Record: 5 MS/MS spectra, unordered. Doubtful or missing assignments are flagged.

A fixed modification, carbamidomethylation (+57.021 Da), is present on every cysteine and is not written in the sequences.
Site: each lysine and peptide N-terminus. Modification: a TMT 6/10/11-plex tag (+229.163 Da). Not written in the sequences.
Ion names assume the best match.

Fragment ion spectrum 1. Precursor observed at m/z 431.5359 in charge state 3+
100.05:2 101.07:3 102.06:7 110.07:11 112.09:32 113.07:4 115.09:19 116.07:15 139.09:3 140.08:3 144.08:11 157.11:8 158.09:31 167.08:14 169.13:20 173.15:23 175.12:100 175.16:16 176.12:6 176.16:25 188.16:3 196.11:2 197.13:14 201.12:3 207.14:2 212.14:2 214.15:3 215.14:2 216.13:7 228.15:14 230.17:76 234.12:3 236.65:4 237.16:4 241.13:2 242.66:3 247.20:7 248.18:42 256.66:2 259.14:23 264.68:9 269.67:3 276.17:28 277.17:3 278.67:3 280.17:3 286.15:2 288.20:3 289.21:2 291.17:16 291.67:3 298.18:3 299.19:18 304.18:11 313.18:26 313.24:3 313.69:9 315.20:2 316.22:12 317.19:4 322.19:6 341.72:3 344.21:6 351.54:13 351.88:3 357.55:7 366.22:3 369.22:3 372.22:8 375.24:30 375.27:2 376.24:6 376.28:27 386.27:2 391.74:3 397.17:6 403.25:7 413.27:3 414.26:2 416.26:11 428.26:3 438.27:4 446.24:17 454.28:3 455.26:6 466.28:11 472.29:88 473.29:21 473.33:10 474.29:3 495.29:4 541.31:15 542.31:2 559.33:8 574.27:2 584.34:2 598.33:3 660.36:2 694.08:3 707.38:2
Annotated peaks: y1 +R (175.12), y2 +T (276.17), y3 +V (375.24), y4 +P (472.29), y1-H2O (157.11), y1-NH3 (158.09), y2-NH3 (259.14), y5-H3PO4 (541.31), b3-H3PO4²⁺ (278.67), y5-H3PO4 isotope (542.31)
Top candidate: SRT[Phospho]S[Phospho]PVTR [45%]; alternatively S[Phospho]RTS[Phospho]PVTR [35%]; alternatively S[Phospho]RT[Phospho]SPVTR [15%]
Same sequence; the site is what is uncertain.
Species: Homo sapiens

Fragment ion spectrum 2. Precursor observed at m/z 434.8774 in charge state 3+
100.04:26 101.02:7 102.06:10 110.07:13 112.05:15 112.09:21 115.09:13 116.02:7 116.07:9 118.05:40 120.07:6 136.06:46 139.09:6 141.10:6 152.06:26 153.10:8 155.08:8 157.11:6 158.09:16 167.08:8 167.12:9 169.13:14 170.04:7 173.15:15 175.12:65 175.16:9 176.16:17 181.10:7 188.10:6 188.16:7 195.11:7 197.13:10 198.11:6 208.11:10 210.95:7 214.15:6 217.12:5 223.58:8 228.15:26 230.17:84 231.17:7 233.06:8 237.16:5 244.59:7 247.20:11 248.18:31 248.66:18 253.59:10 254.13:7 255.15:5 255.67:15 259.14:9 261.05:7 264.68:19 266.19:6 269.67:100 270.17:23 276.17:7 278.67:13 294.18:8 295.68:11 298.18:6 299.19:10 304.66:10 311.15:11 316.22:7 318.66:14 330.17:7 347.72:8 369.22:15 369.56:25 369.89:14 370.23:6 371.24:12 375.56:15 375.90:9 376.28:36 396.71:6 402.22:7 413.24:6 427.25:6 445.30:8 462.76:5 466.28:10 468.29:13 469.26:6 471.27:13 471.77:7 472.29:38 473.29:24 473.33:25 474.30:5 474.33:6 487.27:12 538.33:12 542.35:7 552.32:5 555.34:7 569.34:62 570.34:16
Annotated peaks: -
Top candidate: no confident match

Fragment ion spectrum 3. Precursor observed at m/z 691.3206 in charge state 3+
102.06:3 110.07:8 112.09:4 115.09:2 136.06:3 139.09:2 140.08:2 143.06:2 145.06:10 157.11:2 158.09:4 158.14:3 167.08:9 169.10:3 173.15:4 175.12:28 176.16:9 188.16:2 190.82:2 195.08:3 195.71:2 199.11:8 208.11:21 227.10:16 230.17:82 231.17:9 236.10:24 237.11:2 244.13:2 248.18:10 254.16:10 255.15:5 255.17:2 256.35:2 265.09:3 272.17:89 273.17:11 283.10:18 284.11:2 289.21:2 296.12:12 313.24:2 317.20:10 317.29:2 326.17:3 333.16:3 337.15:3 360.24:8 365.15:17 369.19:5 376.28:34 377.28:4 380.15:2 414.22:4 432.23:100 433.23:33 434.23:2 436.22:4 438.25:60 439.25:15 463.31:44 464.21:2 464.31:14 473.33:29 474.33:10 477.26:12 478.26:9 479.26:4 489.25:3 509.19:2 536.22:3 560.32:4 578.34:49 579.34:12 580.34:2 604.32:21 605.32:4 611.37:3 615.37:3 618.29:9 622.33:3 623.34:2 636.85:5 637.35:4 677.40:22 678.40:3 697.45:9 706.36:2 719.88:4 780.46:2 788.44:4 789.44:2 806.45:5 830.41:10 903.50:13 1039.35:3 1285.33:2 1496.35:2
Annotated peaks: y1 +R (175.12), y2 +P (272.17), y4 +PS[Phospho] (536.22), b1 +S (317.20), b2 +D (432.23), b3 +G (489.25), b4 +E (618.29), b8²⁺ (636.85), y1-H2O (157.11), y1-NH3 (158.09), y2-H2O (254.16), y4-H3PO4 (438.25), b2-H2O (414.22), b10-H3PO4²⁺ (719.88), a1 (289.21), b2 isotope (433.23)
Top candidate: SDGEAKPEPS[Phospho]PS[Phospho]PR [99%]
Species: Homo sapiens
Order not shown by the fragments: A5-E8, P9-S10, P11-S12

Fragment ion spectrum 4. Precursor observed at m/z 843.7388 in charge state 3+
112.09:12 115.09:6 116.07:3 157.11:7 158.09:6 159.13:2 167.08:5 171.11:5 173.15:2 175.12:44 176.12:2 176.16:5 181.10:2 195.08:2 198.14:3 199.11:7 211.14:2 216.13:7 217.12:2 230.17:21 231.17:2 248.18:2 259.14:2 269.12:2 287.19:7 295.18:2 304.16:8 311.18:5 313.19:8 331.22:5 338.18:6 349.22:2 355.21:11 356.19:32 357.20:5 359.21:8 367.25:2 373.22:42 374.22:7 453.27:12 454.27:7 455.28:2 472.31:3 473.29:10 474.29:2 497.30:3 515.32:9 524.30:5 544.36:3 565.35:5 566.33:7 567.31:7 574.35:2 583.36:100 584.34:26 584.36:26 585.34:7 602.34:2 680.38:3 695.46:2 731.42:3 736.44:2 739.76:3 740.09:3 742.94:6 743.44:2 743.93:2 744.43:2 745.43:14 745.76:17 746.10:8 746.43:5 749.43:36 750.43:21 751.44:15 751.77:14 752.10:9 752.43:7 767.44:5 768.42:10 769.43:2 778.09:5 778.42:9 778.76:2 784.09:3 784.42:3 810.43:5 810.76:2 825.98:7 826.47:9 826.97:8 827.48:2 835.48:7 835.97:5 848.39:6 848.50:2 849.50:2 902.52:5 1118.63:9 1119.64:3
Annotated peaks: -
Top candidate: unassigned

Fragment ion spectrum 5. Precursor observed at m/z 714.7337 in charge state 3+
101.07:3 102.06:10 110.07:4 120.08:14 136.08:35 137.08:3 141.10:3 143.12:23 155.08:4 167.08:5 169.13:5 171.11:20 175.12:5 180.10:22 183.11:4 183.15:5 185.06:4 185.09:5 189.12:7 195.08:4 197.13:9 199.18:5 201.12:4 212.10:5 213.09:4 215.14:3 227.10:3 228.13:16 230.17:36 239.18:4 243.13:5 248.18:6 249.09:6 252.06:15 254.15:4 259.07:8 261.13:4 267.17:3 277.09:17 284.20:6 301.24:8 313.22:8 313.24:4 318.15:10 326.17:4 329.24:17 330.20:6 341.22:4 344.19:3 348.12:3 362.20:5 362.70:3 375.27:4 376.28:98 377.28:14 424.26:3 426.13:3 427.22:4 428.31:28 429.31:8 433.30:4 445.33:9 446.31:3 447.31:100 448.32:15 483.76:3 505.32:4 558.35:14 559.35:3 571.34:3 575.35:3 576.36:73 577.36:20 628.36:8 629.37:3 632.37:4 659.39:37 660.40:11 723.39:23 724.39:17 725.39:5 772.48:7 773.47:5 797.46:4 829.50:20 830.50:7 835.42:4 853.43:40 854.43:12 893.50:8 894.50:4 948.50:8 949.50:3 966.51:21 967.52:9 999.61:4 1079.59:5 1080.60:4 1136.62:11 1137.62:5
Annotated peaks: y1 +K (376.28), y2 +A (447.31), y3 +T[Phospho] (628.36), b2 +CW (576.36), y4-H2O (723.39), y7-NH3 (1136.62), b2-H2O (558.35), b3-H2O (659.39), y1 isotope (377.28), y2 isotope (448.32), b2-H2O isotope (559.35), y3 isotope (629.37), b3-H2O isotope (660.40), y7-NH3 isotope (1137.62)
Top candidate: CWTRRWILLT[Phospho]AK [95%]
Order not shown by the fragments: C1-W2, T3-L9

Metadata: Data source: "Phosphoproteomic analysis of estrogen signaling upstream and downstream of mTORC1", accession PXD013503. The material is from Homo sapiens. Measured on Q Exactive. Expect fragment mass errors of up to 0.5 m/z.